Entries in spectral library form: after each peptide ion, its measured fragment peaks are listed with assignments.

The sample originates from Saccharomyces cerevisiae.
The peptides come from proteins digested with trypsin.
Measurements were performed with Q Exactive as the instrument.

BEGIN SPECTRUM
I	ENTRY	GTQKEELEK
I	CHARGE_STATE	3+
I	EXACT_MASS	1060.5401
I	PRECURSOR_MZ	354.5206
MZ         int        annotation
285.01     999
129.10     788        y1-H2O
84.08      689        immonium K-NH3
91.06      679
328.17     500
147.11     489        y1
131.08     360        a2
218.15     300
130.09     299        y1-NH3
113.07     277
74.06      273        y1(2+)
443.73     250        y7-NH3(2+)
443.24     246        y7-H2O(2+)
86.06      234
399.25     211
240.14     210
86.10      192        immonium L/I
84.05      191        immonium E-H2O
159.08     190        b2
647.32     168        y5
102.06     164        immonium E
258.14     160        y2-H2O
390.20     159
373.08     159
427.24     154
297.69     137
497.32     127
303.02     122
300.18     121
126.06     119
96.04      107
518.28     104        y4
136.08     103
407.23     101
141.07     98         b2-H2O
176.04     95
101.07     87         immonium Q
276.16     87         y2
239.15     86
389.24     82         y3
434.73     78
243.13     69
160.04     65
500.27     61         y4-H2O
629.31     60         y5-H2O
178.05     57
591.21     57
611.30     57
496.26     54
222.12     50
329.15     46
101.11     33         immonium K
219.08     33
191.61     32
388.21     32         y6(2+)
434.23     32
268.98     32
739.36     32
622.36     31
636.27     31
369.18     30
129.07     30
200.14     29
91.05      27
END SPECTRUM
Confidence in the match: 99%

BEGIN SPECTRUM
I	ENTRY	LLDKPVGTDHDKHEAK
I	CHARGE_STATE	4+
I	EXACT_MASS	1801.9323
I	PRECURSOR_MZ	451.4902
MZ         int        annotation
129.10     999        y1-H2O
667.33     425        y12(2+)
199.18     280        a2
226.12     273
646.39     227
175.12     220
169.13     208
393.24     185
218.15     182        y2
774.44     178
493.25     165
136.08     147
147.11     146        y1
658.32     145        y12-H2O(2+)
244.13     140
235.14     111
569.27     107        y10(2+)
484.25     103        y4
209.09     102
159.11     99
130.09     95         y1-NH3
394.20     88
358.20     88
621.28     87
618.80     87         y11(2+)
727.38     87         y6
717.39     86
1137.53    83         y10
638.28     76
470.22     75         int(PVGTD)
732.31     72
864.43     69         y7
432.72     68         y7(2+)
612.34     68         y5
604.30     67
715.40     65
197.13     64
594.27     62
329.18     62         y3-H2O
251.15     60
749.34     55
159.08     54
560.26     53         y10-H2O(2+)
254.15     52         int(PVG)
722.31     52
574.28     52
506.26     51
558.76     48
445.22     47         y12(3+)
1116.51    47
569.35     46
347.19     45         y3
183.11     45
227.17     45         b2
201.12     45         y2-NH3
443.26     45
969.45     44
187.11     43
267.11     42
519.28     41
489.28     39
442.24     38
850.41     37
240.13     37
END SPECTRUM
Confidence in the match: 99%

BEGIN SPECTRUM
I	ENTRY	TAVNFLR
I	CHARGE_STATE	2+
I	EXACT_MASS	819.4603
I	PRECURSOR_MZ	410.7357
MZ         int        annotation
86.10      999        immonium L/I
145.10     560        a2
110.07     409
648.38     363        y5
173.09     362        b2
549.31     311        y4
72.08      280        immonium V
74.06      181        a1
175.12     158        y1
682.37     144
593.33     141
70.07      137
120.08     132        immonium F
707.37     130
257.14     98
84.08      95
535.29     94
446.26     87
690.34     80
129.10     75
147.11     72
101.07     68
69.07      64
435.27     59         y3
518.27     57
262.12     56         int(NF)
228.13     56
285.13     56
276.16     53
136.08     48
536.29     40
211.11     30
560.27     30
143.12     30         int(AV-CO)
97.48      29
130.09     29
183.11     29
84.04      28
369.12     27
327.08     27
319.14     26
719.41     26         y6
532.29     25         y4-NH3
489.28     25
171.11     22         int(AV)
557.81     22
138.07     21
418.24     21         y3-NH3
288.20     20         y2
486.30     19
158.09     19         y1-NH3
650.38     19
66.45      18
127.09     17
200.14     17
214.12     17         int(VN)
97.07      16
181.10     15
112.09     15         immonium R-NH3
136.77     14
END SPECTRUM
Confidence in the match: 99%

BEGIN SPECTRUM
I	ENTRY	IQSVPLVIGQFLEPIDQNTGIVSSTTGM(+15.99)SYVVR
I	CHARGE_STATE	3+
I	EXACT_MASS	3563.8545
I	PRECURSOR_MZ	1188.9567
MZ         int        annotation
1203.56    999        y11
1302.64    756        y12
1139.56    476        y11-CH4SO
410.24     454        b4-H2O
311.17     447        b3-H2O
1116.54    407        y10
1238.63    366        y12-CH4SO
827.41     338        y7
997.57     332
310.21     310        int(VPL)
478.30     284
1472.73    278        y14
1408.75    263
329.18     258        b3
928.45     255        y8
1029.49    217        y9
373.25     207        y3
274.19     206        y2
423.30     189        int(PLVI)
591.38     165
1052.53    162        y10-CH4SO
763.40     158        y7-CH4SO
2141.04    157        y20
623.35     147        y5
719.44     140        b7-H2O
1573.78    138        y15
326.17     128        int(PID)
755.44     126
704.46     125
1687.82    123        y16
669.31     121        int(PIDQNT)
868.52     120
1406.81    117        b13-H2O
688.36     115
379.23     114
1415.71    94         y13
568.27     69         int(PIDQN)
382.24     68
811.43     66
608.38     65         int(PLVIGQ)
965.49     65
864.45     63         y8-CH4SO
1930.93    62         y18
822.40     61
428.25     60         b4
938.49     60
1510.78    60
1071.51    59
1071.03    57         y20(2+)
454.23     57         int(PIDQ)
1574.77    57
1185.55    56         y11-H2O
726.34     56
839.42     56
2077.06    54
536.32     54         y4
1282.62    53
651.30     52
1931.88    49
821.41     49
1110.66    49
708.33     49
980.53     48
638.39     48         b6
END SPECTRUM
Confidence in the match: 99%

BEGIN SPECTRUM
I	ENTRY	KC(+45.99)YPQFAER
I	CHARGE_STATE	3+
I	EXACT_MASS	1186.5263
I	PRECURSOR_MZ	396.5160
MZ         int        annotation
86.10      999
422.24     581
120.08     559        immonium F
199.18     464
522.26     445        y4
84.08      433        immonium K-NH3
375.20     361        y3
84.04      350        immonium E-H2O
175.12     346        y1
129.10     330
441.16     299        b3
633.30     214        y5-NH3
204.13     168
147.11     167
101.07     153        immonium Q
535.32     150
136.08     148        immonium Y
187.14     143
555.24     142
304.16     139        y2
226.12     135
227.17     109
275.17     99
115.09     96
88.04      89
343.17     86
130.09     82
576.34     78
247.14     77
110.07     77
361.18     66
424.13     64         b3-NH3
374.21     55
191.12     46
219.11     46
158.09     45         y1-NH3
269.12     45
436.22     43
666.27     41         b5
102.06     40         immonium E
87.06      39
197.13     39
704.40     37
200.14     36
215.14     36
186.12     35
287.13     35         y2-NH3
278.15     34
116.07     34
458.24     22
650.33     21         y5
171.08     21
101.11     21         a1
183.15     20
181.13     20
358.17     20         y3-NH3
143.12     20
365.22     20
340.16     19
112.09     19         immonium R-NH3
505.24     19         y4-NH3
187.11     19
586.29     19
575.35     19
END SPECTRUM
Confidence in the match: 99%